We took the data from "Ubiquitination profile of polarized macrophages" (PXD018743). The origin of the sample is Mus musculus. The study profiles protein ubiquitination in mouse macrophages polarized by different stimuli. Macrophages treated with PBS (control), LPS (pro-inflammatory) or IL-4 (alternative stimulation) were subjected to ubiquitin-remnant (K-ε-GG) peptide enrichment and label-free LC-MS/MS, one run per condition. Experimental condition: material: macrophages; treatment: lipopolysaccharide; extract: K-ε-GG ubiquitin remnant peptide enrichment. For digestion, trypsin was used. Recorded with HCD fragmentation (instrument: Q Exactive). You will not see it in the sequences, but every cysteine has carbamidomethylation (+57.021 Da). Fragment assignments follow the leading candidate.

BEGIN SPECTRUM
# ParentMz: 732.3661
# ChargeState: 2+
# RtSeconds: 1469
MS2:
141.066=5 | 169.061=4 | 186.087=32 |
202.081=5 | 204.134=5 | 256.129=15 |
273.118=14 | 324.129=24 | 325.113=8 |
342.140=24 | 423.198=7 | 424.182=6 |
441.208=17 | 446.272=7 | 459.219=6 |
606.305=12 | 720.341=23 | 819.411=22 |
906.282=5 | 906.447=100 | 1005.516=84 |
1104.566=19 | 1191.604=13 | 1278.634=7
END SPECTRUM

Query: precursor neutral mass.
The calculation (m/z − 1.00728) × 2 returns 1462.718 Da.

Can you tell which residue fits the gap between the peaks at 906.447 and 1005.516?
Gap: 99.069 | Match: valine (V) | Residue mass: 99.068

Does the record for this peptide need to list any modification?
Yes, this peptide carries a diglycine remnant of ubiquitin on K11.

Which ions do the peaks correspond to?
204.134 y2 +GK | 446.272 y3 +K[GG] | 606.305 y4 +C | 720.341 y5 +N | 819.411 y6 +V | 906.447 y7 +S | 1005.516 y8 +V | 1104.566 y9 +V | 1191.604 y10 +S | 1278.634 y11 +S | 186.087 b2 +AN | 273.118 b3 +S | 459.219 b5 +SV | 169.061 b2-17 | 342.140 b4-18 | 441.208 b5-18 | 202.081 int. NS

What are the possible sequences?
ANSSVVSVNCK[GG]GK
Conf.: 99%
Alternatives: none

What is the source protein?
Protein O-GlcNAcase (Oga, Q9EQQ9), residues 587 to 599.

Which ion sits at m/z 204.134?
The peak at m/z 204.134 is the ion y2, which here means the last 2 residues (GK), charge 1+.